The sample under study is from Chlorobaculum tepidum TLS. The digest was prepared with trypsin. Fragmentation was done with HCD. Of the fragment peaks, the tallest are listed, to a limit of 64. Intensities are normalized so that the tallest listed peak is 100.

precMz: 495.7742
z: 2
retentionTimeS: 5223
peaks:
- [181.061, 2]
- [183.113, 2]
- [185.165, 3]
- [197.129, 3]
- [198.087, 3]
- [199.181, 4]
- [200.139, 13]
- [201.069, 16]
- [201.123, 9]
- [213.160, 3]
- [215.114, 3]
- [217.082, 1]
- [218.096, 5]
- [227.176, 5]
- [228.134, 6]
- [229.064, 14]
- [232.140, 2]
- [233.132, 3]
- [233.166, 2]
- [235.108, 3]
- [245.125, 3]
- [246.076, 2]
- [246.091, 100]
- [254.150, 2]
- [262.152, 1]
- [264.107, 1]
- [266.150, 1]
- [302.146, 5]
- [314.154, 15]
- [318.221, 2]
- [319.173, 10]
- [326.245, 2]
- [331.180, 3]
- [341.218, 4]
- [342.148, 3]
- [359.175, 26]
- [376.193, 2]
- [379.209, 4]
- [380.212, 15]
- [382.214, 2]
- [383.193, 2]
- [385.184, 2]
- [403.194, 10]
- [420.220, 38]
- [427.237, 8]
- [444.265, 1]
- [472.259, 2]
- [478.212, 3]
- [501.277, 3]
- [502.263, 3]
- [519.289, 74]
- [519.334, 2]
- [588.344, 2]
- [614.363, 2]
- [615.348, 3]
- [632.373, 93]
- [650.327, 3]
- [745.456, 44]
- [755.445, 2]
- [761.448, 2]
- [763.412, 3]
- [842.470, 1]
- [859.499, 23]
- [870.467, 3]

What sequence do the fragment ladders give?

For precursor m/z 495.7742 and charge 2+: neutral mass 989.534 Da.

y-ion series, C-terminus onward, starting at 19.018 (water plus a proton):
y2 262.152: +243.134 = a gap that may be D + K, or R + S (this step gives no order)
y3 319.173: +57.021 = G
y4 420.220: +101.047 = T
y5 519.289: +99.069 = V
y6 632.373: +113.084 = L/I
y7 745.456: +113.083 = L/I
y8 859.499: +114.043 = N
Last y ion to MH+: 131.04 = M

Series: b; read from: N-terminus; start: a proton (1.007):
b2 246.091: +245.084 = a gap that may be M + N (this step gives no order)
b3 359.175: +113.084 = L/I
b4 472.259: +113.084 = L/I

That gives MNLLVTG<gap 243.134>; these steps do not settle the rest. Leu and Ile weigh the same, so both are written L.

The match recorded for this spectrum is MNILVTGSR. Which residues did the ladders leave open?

243.134: SR, 243.133 by calculation
Whole peptide: calculated 989.533 Da, measured 989.534.

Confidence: 99%
Ion assignments: 183.113 (int VT-H2O); 185.165 (int LV-CO); 199.181 (int IL-CO); 200.139 (int NI-CO); 201.123 (int VT); 213.160 (int LV); 218.096 (a2); 227.176 (int IL); 228.134 (int NI); 229.064 (b2-NH3); 245.125 (y2-NH3); 246.091 (b2); 262.152 (y2); 302.146 (y3-NH3); 319.173 (y3); 326.245 (int ILV); 331.180 (a3); 341.218 (int NIL); 342.148 (b3-NH3); 359.175 (b3); 403.194 (y4-NH3); 420.220 (y4); 444.265 (a4); 472.259 (b4); 501.277 (y5-H2O); 502.263 (y5-NH3); 519.289 (y5); 614.363 (y6-H2O); 615.348 (y6-NH3); 632.373 (y6); 745.456 (y7); 842.470 (y8-NH3); 859.499 (y8)